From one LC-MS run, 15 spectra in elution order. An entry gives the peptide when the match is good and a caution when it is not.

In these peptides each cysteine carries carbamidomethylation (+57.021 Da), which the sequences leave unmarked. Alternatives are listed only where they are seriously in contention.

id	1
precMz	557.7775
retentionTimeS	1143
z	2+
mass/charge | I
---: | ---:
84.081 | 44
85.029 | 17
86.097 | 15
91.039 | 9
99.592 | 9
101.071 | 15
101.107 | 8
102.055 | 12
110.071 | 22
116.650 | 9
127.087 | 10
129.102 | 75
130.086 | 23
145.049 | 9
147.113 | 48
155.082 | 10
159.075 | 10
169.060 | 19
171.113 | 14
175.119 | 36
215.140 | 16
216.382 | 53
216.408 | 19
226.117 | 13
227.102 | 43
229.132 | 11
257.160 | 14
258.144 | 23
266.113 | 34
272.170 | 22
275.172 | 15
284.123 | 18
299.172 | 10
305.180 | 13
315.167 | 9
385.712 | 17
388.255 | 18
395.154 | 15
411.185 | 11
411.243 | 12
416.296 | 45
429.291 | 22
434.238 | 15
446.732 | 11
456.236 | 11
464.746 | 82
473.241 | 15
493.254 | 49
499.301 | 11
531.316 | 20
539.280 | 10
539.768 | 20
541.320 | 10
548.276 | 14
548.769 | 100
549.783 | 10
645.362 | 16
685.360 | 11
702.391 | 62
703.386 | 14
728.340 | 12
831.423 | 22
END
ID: EGPEGNDIRK
Chance of being right: 0.99
What each peak is:
548.769  parent-H2O^2
464.746  y(8)^2
129.102  y(1)-H2O
702.391  y(6)
493.254  y(9)^2
147.113  y(1)
416.296  y(3)
84.081  Imm-K-NH3
227.102  internal-PE
266.113  b(3)-H2O
130.086  y(1)-NH3
831.423  y(7)
531.316  y(4)
169.060  b(2)-H2O
284.123  b(3)
645.362  y(5)
395.154  b(4)-H2O
86.097  Imm-L/I
102.055  a(1)
456.236  y(8)-NH3^2
685.360  y(6)-NH3
127.087  internal-GP-CO
155.082  internal-GP
159.075  a(2)
101.107  Imm-K

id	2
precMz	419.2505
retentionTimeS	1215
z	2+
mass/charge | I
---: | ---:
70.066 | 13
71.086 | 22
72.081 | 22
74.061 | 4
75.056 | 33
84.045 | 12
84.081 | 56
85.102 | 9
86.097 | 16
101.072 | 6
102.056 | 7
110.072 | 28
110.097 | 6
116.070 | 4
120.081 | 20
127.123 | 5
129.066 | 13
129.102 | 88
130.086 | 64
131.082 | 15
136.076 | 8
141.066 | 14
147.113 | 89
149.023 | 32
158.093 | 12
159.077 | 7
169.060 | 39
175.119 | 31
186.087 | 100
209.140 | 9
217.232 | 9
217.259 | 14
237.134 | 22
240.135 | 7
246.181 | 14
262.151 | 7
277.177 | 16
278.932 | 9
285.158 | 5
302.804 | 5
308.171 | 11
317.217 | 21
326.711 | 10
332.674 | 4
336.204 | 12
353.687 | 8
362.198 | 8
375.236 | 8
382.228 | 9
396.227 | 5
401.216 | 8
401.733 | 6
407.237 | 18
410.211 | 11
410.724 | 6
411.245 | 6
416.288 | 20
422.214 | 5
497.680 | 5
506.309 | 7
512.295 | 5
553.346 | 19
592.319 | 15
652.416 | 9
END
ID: GQVHVAVK
Chance of being right: 0.99
What each peak is:
186.087  b(2)
147.113  y(1)
129.102  y(1)-H2O
130.086  y(1)-NH3
84.081  Imm-K-NH3
169.060  b(2)-NH3
110.072  Imm-H
72.081  Imm-V
237.134  internal-VH
317.217  y(3)
416.288  y(4)
553.346  y(5)
407.237  internal-VHVA
277.177  y(5)^2
592.319  b(6)
246.181  y(2)
84.045  Imm-Q-NH3
336.204  internal-VHV
158.093  a(2)
308.171  internal-HVA
326.711  y(6)^2
382.228  y(7)-NH3^2
209.140  internal-VH-CO
652.416  y(6)
101.072  Imm-Q
285.158  b(3)
422.214  b(4)

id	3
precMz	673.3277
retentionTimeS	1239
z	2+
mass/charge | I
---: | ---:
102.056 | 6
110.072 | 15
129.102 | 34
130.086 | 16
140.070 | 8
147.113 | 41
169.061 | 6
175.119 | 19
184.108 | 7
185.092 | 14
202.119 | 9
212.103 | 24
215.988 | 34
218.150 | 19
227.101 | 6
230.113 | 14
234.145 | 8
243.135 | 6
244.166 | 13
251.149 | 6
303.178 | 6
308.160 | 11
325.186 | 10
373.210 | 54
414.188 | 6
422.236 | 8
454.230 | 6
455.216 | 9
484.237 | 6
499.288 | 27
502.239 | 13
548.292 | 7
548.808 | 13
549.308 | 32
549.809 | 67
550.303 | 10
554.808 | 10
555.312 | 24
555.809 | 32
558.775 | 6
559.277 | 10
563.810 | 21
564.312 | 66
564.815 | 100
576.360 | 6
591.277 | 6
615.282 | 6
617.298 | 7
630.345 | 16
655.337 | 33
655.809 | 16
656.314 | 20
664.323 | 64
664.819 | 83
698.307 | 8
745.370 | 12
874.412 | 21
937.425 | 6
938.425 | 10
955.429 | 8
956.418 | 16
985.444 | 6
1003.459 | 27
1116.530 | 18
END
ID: QTIEEDKEPEK
Chance of being right: 0.99
What each peak is:
664.819  parent-NH3^2
664.323  parent-H2O^2
373.210  y(3)
147.113  y(1)
129.102  y(1)-H2O
1003.459  y(8)
212.103  b(2)-H2O
874.412  y(7)
1116.530  y(9)
130.086  y(1)-NH3
956.418  b(8)-NH3
630.345  y(5)
230.113  b(2)
502.239  y(8)^2
745.370  y(6)
325.186  b(3)-H2O
455.216  b(4)-NH3
202.119  a(2)
955.429  b(8)-H2O
698.307  b(6)-H2O
985.444  y(8)-H2O
558.775  y(9)^2
102.056  Imm-E
454.230  b(4)-H2O
484.237  y(4)-H2O
414.188  b(7)-NH3^2
591.277  b(10)-H2O^2

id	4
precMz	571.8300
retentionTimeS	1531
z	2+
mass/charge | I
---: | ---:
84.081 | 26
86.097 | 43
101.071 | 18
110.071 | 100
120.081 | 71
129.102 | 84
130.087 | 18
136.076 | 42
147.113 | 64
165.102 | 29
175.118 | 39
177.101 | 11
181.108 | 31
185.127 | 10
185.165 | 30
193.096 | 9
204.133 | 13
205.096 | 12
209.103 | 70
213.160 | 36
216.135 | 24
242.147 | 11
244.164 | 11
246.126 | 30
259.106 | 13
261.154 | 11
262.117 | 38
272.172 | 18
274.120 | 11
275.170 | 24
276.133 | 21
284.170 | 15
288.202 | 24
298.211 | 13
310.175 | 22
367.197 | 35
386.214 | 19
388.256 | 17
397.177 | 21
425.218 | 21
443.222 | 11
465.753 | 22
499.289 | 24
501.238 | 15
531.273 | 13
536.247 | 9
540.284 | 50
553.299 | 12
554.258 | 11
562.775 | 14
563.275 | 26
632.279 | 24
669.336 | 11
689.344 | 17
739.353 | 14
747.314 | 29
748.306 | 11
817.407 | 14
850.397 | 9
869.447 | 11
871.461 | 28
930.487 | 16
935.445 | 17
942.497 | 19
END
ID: VLLQEEGARK
Chance of being right: 0.90
What each peak is:
129.102  y(1)-H2O
147.113  y(1)
86.097  Imm-L/I
213.160  b(2)
185.165  a(2)
84.081  Imm-K-NH3
465.753  y(8)^2
130.087  y(1)-NH3
101.071  Imm-Q
689.344  y(6)
930.487  y(8)
817.407  y(7)

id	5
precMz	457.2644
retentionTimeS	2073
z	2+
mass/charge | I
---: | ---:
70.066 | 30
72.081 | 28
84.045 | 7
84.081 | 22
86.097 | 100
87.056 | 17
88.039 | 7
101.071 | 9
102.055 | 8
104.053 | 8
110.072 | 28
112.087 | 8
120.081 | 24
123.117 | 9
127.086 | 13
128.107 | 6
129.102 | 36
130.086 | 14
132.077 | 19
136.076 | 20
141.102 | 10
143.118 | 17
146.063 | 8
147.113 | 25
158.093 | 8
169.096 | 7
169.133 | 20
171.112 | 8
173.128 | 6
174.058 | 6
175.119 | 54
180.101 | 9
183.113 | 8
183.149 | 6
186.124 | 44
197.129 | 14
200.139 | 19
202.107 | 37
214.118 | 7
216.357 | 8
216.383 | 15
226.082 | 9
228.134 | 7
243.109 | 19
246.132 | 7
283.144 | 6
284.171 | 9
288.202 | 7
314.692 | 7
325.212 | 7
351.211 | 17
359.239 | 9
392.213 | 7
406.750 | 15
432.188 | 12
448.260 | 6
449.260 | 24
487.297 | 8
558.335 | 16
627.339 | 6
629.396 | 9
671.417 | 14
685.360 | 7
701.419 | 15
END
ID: NQLAQALR
Chance of being right: 0.99
What each peak is:
86.097  Imm-L/I
175.119  y(1)
243.109  b(2)
87.056  a(1)
558.335  y(5)
671.417  y(6)
226.082  b(2)-NH3
101.071  Imm-Q
359.239  y(3)
158.093  y(1)-NH3
487.297  y(4)
112.087  Imm-R-NH3
84.045  Imm-Q-NH3
288.202  y(2)
448.260  parent-H2O^2

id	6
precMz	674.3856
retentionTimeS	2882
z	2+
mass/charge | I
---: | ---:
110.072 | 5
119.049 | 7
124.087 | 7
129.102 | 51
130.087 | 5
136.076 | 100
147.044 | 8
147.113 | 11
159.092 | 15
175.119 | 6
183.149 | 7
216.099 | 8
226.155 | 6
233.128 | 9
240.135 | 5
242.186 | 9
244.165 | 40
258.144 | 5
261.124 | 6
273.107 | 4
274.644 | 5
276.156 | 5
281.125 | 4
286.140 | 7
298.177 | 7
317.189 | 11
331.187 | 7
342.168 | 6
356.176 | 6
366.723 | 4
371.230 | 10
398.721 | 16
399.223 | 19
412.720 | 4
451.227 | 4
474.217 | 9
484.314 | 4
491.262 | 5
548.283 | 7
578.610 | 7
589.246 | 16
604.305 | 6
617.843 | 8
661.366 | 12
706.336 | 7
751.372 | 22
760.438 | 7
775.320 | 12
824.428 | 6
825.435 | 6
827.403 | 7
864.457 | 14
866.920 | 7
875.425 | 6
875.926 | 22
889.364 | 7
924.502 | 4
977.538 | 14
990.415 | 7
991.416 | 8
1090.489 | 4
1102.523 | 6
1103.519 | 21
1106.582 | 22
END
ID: LKELIFQETAR
Chance of being right: 0.99
What each peak is:
1106.582  y(9)
751.372  y(6)
977.538  y(8)
864.457  y(7)
371.230  b(3)
242.186  b(2)
617.843  y(10)^2
175.119  y(1)
604.305  y(5)
484.314  b(4)

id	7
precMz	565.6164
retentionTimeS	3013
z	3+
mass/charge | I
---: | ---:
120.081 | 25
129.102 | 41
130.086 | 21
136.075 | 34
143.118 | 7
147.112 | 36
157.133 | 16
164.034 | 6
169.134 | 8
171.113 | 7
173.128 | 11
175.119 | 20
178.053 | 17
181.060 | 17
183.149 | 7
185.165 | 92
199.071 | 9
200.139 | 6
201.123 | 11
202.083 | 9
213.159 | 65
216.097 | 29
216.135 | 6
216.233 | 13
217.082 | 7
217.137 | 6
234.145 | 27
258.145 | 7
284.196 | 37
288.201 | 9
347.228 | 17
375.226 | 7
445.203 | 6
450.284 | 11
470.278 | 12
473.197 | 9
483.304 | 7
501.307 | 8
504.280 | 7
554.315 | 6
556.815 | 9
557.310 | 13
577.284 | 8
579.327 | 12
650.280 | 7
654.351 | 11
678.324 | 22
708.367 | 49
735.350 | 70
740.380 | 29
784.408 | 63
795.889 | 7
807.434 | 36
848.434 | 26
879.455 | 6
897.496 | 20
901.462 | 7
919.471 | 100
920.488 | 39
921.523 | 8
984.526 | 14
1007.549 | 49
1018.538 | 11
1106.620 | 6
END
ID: SQGDSNVSLVEEFRK
Chance of being right: 0.99
What each peak is:
1007.549  y(8)
708.367  y(5)
129.102  y(1)-H2O
807.434  y(6)
147.112  y(1)
740.380  y(13)^2
216.097  b(2)
120.081  Imm-F
130.086  y(1)-NH3
579.327  y(4)
654.351  y(11)^2
450.284  y(3)
199.071  b(2)-NH3
795.889  y(14)-NH3^2
504.280  y(8)^2
1106.620  y(9)
Probably mixed in: IVAIGTSDLDK, charge 2, m/z 566.32; its peaks: b(2) 213.159, b(3) 284.196, y(3) 375.226, y(5) 577.284, y(7) 735.350, y(8) 848.434, y(9) 919.471, y(10) 1018.538

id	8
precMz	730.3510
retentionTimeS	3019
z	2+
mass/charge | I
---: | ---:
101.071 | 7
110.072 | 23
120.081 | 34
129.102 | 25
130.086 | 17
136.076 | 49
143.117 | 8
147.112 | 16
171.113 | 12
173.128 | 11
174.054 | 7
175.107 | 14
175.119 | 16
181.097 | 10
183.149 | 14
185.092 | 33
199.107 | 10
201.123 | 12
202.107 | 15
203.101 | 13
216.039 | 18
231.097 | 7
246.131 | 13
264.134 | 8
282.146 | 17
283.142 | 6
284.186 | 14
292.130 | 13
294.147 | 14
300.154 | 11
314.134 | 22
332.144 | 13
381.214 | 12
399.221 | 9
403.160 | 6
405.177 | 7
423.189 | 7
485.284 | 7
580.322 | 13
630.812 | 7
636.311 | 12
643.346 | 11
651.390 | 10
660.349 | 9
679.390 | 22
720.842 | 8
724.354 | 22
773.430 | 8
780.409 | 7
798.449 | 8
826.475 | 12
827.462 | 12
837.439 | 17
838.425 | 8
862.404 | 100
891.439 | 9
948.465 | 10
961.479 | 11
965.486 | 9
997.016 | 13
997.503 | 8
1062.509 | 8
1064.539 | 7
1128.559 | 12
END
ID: TTEYQLSTLEM[+15.9949]K
Chance of being right: 0.99
What each peak is:
136.076  Imm-Y
185.092  b(2)-H2O
129.102  y(1)-H2O
314.134  b(3)-H2O
724.354  y(6)
130.086  y(1)-NH3
837.439  y(7)
147.112  y(1)
175.107  a(2)
294.147  y(2)
203.101  b(2)
332.144  b(3)
1128.559  y(9)
948.465  y(8)-NH3
965.486  y(8)
101.071  Imm-Q
405.177  y(3)-H2O
423.189  y(3)

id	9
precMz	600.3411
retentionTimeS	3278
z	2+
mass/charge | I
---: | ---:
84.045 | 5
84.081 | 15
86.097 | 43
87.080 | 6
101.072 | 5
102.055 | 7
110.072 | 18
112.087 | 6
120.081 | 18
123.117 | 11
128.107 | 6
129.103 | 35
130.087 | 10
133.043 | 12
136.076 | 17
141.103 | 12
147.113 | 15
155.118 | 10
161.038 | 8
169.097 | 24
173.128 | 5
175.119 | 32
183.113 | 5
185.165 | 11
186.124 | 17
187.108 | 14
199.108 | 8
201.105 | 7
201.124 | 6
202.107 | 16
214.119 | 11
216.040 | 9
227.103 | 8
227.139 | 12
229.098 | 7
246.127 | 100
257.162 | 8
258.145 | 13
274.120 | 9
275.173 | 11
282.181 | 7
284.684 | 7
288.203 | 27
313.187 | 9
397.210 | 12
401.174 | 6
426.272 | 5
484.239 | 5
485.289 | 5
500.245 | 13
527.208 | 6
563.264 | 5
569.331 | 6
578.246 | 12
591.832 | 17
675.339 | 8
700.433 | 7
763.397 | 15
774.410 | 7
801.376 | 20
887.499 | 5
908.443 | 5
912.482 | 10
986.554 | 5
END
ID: RVEDVIAELR
Chance of being right: 0.65
Next best: LAQILQNGSQK (prob. 0.15)
The fragments do not clearly separate these candidates.
What each peak is, taking the likeliest candidate:
86.097  Imm-L/I
175.119  y(1)
288.203  y(2)
591.832  parent-NH3^2
500.245  b(4)
912.482  b(8)
700.433  y(6)
102.055  Imm-E
112.087  Imm-R-NH3
84.045  Imm-E-H2O

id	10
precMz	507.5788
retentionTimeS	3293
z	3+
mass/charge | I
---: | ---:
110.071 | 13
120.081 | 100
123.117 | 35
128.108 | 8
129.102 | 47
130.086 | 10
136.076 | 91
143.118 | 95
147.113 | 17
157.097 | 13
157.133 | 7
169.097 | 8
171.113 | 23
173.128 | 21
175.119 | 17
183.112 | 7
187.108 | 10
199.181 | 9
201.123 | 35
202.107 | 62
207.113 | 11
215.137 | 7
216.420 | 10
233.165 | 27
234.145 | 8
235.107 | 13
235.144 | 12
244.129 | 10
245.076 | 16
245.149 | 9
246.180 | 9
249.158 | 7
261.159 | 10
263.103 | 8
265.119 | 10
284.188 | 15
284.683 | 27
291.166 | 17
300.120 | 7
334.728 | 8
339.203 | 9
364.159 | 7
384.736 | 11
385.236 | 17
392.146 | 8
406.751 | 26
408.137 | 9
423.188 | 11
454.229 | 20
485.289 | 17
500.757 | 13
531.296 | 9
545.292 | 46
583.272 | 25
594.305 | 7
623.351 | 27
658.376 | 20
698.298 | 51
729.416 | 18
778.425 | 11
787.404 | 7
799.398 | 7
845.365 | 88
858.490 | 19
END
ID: YEDIPAAQFMAHK
Chance of being right: 0.90
What each peak is:
120.081  Imm-F
136.076  Imm-Y
129.102  y(1)-H2O
147.113  y(1)
500.757  y(9)^2
110.071  Imm-H
265.119  a(2)
130.086  y(1)-NH3
408.137  b(3)
Probably mixed in: GLFDEYGSK, charge 2, m/z 508.24; its peaks: b(2) 171.113, y(2) 234.145, y(3) 291.166, y(4) 454.229, y(5) 583.272, y(6) 698.298, y(7) 845.365

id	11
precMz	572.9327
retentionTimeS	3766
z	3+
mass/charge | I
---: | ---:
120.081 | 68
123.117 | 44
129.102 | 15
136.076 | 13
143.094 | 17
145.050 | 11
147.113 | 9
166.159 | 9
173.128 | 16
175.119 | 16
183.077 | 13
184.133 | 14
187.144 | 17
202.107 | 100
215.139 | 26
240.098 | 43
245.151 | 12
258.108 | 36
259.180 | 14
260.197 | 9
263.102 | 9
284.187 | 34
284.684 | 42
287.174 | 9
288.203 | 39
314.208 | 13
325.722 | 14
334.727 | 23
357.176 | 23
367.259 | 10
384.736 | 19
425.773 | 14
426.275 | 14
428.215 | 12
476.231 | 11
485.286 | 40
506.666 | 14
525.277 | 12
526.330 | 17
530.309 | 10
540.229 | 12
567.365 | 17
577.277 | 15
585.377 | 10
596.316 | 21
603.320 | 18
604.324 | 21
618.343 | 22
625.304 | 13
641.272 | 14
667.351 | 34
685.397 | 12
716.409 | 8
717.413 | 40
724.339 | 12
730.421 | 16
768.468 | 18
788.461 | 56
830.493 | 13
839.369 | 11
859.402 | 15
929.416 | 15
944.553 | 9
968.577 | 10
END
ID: GRPDVAAFDFTSM[+15.9949]MR
Chance of being right: 0.50
Next best: GRPDVAAFDFTSMM[+15.9949]R (prob. 0.35)
The site of the modification is ambiguous.
What each peak is, taking the likeliest candidate:
120.081  Imm-F
667.351  b(7)
596.316  b(6)
175.119  y(1)
577.277  y(5)-CH4SO
641.272  y(5)
525.277  b(5)
724.339  y(6)-CH4SO
540.229  y(4)
476.231  y(4)-CH4SO
839.369  y(7)-CH4SO
Probably mixed in: TLVLIGASGVGR, charge 2, m/z 571.85; its peaks: b(2) 215.139, b(3) 314.208, y(7) 603.320, y(8) 716.409, b(11) 968.577

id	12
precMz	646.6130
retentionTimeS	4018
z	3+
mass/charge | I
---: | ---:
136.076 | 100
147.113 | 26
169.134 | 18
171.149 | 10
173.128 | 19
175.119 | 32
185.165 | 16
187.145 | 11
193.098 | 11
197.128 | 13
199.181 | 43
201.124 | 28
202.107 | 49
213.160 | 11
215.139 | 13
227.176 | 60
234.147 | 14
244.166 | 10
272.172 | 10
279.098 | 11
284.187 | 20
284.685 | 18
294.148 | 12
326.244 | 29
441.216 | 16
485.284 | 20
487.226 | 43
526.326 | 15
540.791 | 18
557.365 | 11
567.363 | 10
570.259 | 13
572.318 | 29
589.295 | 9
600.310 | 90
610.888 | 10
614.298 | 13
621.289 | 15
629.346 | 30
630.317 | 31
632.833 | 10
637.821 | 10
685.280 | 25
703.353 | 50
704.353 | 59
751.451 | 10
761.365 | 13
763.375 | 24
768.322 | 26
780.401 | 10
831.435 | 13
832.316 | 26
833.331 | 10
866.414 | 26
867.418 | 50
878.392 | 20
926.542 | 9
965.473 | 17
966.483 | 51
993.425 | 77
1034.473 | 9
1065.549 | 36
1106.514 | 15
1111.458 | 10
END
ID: DRSQLYDDLM[+15.9949]DEFM[+15.9949]K
Chance of being right: 0.99
What each peak is:
136.076  Imm-Y
600.310  b(5)
993.425  b(8)
487.226  b(4)
572.318  a(5)
768.322  y(6)-CH4SO
147.113  y(1)
832.316  y(6)
685.280  y(5)
763.375  b(6)
485.284  internal-RSQL
878.392  b(7)
441.216  y(3)
621.289  y(5)-CH4SO
1106.514  b(9)
570.259  y(4)
294.148  y(2)
1111.458  y(9)-CH4SO

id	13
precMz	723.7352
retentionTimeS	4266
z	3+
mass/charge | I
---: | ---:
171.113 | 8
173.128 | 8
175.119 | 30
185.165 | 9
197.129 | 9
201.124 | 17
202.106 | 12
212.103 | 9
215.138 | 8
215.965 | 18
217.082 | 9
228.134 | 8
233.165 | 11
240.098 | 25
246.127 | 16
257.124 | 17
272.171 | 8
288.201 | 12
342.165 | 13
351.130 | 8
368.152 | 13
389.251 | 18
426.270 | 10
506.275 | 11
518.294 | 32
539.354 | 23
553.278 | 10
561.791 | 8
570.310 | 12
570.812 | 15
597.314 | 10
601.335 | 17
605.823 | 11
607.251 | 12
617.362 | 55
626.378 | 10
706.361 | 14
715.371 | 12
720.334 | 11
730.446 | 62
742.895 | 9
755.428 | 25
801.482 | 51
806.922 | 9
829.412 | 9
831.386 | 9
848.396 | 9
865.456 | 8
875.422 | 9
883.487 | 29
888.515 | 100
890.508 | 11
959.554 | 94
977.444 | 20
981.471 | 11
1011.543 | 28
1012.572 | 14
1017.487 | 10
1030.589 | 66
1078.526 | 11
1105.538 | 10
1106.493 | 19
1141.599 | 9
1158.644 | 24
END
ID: KPSLLSEQQQAASALVETIR
Chance of being right: 0.99
What each peak is:
888.515  y(8)
959.554  y(9)
1030.589  y(10)
730.446  y(6)
617.362  y(5)
801.482  y(7)
518.294  y(4)
175.119  y(1)
883.487  b(8)
1011.543  b(9)
755.428  b(7)
1158.644  y(11)
539.354  b(5)
389.251  y(3)
257.124  internal-QQ
201.124  internal-SL
570.812  b(10)^2 isotope
1012.572  y(10)-H2O
570.310  b(10)^2
288.201  y(2)
605.823  b(11)^2
506.275  b(9)^2
597.314  b(11)-NH3^2
626.378  b(6)
426.270  b(4)
217.082  internal-SE
197.129  internal-TI-H2O
806.922  y(15)-H2O^2
173.128  internal-SL-CO
561.791  b(10)-NH3^2
215.138  internal-TI

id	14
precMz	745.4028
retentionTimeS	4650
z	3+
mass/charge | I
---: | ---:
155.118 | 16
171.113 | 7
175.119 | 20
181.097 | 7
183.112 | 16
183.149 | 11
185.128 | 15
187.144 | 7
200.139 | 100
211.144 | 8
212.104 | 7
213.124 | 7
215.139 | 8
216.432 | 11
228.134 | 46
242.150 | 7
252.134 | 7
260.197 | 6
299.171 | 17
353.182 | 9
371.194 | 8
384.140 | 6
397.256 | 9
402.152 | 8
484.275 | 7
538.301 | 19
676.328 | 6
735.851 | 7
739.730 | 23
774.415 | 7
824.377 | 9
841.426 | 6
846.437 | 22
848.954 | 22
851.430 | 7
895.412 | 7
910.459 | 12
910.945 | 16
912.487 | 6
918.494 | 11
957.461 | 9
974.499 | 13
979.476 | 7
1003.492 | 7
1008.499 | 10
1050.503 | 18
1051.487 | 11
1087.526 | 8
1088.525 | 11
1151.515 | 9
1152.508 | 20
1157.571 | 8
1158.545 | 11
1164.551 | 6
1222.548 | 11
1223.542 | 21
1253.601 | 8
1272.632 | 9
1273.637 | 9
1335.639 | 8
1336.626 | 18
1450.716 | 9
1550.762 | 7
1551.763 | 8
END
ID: RLEPSERPLQIVYDYLSR
Chance of being right: 0.60
What each peak is:
739.730  parent-NH3^3
848.954  b(14)^2
175.119  y(1)
538.301  y(4)
974.499  y(16)-NH3^2
918.494  y(15)^2
851.430  b(7)-NH3

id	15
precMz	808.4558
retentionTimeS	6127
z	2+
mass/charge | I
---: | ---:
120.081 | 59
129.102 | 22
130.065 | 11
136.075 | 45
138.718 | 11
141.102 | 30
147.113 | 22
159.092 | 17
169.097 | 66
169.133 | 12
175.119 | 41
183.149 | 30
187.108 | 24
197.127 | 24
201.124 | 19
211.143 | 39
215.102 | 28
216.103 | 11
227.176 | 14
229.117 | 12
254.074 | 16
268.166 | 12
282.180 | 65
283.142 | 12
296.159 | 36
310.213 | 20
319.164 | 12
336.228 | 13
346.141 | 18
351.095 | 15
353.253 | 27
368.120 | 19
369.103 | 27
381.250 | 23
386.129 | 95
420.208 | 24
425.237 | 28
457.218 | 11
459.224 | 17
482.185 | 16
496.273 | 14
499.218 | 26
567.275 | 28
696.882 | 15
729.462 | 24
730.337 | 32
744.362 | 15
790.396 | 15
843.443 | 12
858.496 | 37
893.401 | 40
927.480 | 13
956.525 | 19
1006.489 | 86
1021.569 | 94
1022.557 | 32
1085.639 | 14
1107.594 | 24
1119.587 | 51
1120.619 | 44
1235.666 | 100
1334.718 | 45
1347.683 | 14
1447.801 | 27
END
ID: APLVDVYELTNLLR
Chance of being right: 0.99
What each peak is:
1235.666  y(10)
1021.569  y(8)
169.097  b(2)
282.180  b(3)
136.075  Imm-Y
1334.718  y(11)
1120.619  y(9)
175.119  y(1)
858.496  y(7)
141.102  a(2)
425.237  internal-PLVD
1447.801  y(12)
353.253  a(4)
729.462  y(6)
381.250  b(4)
310.213  internal-PLV
496.273  b(5)

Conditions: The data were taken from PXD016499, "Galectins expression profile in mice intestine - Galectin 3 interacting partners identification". The sample was obtained from Mus musculus. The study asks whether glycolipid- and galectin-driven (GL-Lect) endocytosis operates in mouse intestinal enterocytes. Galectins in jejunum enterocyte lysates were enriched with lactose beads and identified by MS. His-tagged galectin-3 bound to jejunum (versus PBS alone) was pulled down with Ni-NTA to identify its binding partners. Sample details: strain: C57BL/6; material: jejunum enterocytes. Peptides were generated by digestion with trypsin. Fragment ions were generated by HCD.